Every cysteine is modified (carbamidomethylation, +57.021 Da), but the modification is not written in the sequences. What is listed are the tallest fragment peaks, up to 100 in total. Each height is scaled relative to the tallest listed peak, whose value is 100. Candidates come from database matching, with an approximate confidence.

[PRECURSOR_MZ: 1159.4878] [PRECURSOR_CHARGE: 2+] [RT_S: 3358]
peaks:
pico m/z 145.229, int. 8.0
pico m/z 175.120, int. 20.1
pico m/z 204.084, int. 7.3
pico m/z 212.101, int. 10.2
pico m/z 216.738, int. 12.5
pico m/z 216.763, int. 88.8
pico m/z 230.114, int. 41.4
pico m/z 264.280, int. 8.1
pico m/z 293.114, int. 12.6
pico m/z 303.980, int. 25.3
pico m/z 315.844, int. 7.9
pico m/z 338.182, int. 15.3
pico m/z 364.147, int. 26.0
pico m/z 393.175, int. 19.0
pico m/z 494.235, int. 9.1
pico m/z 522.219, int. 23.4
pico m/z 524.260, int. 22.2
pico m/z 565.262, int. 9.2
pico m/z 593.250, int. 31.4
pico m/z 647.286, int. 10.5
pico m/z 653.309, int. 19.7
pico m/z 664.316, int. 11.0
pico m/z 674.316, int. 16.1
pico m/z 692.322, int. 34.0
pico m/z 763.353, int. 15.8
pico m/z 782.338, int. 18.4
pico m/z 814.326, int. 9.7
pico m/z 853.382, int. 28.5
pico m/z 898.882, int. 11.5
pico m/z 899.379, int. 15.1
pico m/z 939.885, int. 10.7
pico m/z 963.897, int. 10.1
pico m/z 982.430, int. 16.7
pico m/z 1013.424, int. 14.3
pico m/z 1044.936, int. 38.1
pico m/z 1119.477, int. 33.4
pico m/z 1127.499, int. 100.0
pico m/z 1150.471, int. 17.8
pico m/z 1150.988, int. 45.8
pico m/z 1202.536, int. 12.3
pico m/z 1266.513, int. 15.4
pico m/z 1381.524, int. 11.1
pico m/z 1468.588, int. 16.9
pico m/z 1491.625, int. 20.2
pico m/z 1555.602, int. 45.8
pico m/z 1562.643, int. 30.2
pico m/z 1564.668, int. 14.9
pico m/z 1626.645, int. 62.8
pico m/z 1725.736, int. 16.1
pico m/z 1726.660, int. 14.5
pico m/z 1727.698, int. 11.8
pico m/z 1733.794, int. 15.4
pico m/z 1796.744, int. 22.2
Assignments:
- y1, 175.12
- y2, 338.18
- y3, 524.26
- y4, 653.31
- y5, 782.34
- y6, 853.38
- y7, 982.43
- y8, 1119.48
- y9, 1266.51
- y10, 1381.52
- y11, 1468.59
- y12, 1555.60
- y13, 1626.65
- y14, 1725.74
- y15, 1796.74
- y15++, 898.88
- y17++, 1044.94
- b2, 230.11
- b3, 393.18
- b4, 522.22
- b5, 593.25
- b6, 692.32
- b7, 763.35
- y13-CH4SO, 1562.64
- b2-H2O, 212.10
- b6-H2O, 674.32
- a5, 565.26
- p-H2O++, 1150.47
- p-NH3++, 1150.99
- int. YE, 293.11
- int. YEA, 364.15
- y15++ M+1, 899.38
ID: TQYEAVASSN(deam)M(ox)HEAEEWYR (secure)
Modifications: deamidation on N10 and oxidation on M11; Elemental formula: C99H140N26O37S; Theoretical neutral mass: 2316.9593 Da; Precursor error: +0.7 ppm; Share of listed intensity explained: 64%; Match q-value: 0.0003; Precursor neutral mass: 2316.961 Da

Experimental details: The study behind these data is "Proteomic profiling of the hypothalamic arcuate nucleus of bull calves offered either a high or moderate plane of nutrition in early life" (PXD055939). The biological material was derived from Bos taurus. Conditions of this sample: material: hypothalamic arcuate nucleus. Digestion enzyme: trypsin. These are HCD spectra acquired on Q Exactive HF.